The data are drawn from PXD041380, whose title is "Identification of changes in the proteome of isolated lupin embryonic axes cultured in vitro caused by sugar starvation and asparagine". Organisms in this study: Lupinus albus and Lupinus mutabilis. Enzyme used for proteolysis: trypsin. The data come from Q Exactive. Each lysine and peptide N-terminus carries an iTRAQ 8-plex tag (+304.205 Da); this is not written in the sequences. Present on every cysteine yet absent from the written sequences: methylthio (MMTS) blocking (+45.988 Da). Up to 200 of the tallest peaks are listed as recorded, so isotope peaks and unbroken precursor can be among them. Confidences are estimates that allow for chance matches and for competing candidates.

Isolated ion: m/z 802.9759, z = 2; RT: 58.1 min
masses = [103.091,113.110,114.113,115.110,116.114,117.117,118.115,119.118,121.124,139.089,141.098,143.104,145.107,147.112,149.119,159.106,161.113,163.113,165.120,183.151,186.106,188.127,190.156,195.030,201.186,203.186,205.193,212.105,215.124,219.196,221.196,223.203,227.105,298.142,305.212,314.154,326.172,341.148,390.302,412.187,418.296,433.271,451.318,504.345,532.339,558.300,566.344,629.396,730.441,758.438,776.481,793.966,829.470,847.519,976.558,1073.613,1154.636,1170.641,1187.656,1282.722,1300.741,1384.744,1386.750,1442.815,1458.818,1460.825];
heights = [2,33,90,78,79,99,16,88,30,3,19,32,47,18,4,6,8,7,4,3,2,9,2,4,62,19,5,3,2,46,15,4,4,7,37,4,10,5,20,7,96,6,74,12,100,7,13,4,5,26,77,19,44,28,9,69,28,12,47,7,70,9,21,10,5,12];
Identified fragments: 451.318 = y1 +K | 566.344 = y2 +D | 776.481 = y4 +PL | 847.519 = y5 +A | 976.558 = y6 +E | 1073.613 = y7 +P | 1187.656 = y8 +N | 418.296 = b1 +I | 532.339 = b2 +N | 629.396 = b3 +P | 758.438 = b4 +E | 829.470 = b5 +A | 1154.636 = b8 +PLD | 1170.641 = y8-NH3 | 390.302 = a1 | 504.345 = a2 | 730.441 = a4 | 793.966 = precursor-H2O++ | 298.142 = int(PEA) | 326.172 = int(PLD) | 305.212 = intact tag | 113.110 = tag reporter | 114.113 = tag reporter | 115.110 = tag reporter | 116.114 = tag reporter | 117.117 = tag reporter | 118.115 = tag reporter | 119.118 = tag reporter
Best match: INPEAPLDK 99%
Elemental formula: C58[13C]14H121N17[15N]2O21; Intensity explained: 70%; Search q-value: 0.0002; Neutral mass: 1603.937 Da; Order not fixed by the main ion series: P6-L7